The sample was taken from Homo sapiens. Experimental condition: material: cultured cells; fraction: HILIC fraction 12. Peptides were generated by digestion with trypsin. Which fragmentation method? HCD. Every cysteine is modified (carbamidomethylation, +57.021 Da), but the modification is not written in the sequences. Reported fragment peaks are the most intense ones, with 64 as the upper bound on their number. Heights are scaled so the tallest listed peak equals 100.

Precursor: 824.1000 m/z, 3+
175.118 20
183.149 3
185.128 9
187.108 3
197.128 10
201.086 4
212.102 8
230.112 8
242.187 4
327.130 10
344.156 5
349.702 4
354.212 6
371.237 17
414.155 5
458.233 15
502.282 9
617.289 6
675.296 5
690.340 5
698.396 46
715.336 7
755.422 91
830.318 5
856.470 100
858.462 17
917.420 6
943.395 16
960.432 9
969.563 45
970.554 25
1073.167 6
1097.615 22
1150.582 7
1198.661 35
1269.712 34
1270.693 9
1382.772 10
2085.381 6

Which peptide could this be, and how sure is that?
(+43.01)-KGDSSAEELKLATQLTGPVMPVR
Confidence: high

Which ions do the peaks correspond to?
y1: 175.118
int LA: 185.128
int PV: 197.128
int AE: 201.086
b2-NH3: 212.102
int TQ: 230.112
int LK: 242.187
b3-NH3: 327.130
b3: 344.156
y6^2: 349.702
y3-NH3: 354.212
y3: 371.237
b4-NH3: 414.155
y4: 502.282
y6: 698.396
y7: 755.422
b8-NH3: 830.318
y8: 856.470
b9-NH3: 943.395
b9: 960.432
y9: 969.563
y10: 1097.615
y11: 1198.661
y12: 1269.712
y13: 1382.772